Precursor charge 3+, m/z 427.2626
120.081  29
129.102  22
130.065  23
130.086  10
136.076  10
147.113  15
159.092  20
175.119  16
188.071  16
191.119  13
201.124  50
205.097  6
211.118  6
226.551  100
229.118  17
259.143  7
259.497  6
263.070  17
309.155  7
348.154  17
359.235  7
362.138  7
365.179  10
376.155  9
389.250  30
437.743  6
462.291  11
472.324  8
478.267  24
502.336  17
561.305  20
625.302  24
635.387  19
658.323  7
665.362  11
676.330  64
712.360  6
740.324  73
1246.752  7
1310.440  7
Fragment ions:
ion	m/z
y1+	175.12
y3+	389.25
y4+	502.34
y8++	462.29
b2+	229.12
b6+	665.36
y2-NH3+	259.14
a2+	201.12
int PPN	309.16
Best match: DIKPPNILLTR
Posterior probability: 99%
Modified residues: none | Error: -0.0 ppm | Bonds covered: 6 of 10 | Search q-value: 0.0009 | Neutral mass: 1278.766 Da | Order taken from the database: D1-I2, P4-N6, L9-T10

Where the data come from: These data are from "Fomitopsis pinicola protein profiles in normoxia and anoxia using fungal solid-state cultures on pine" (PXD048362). Taxon: Fomitopsis pinicola. The protein sample was treated with trypsin for digestion. Spectra were acquired on Orbitrap Exploris 480.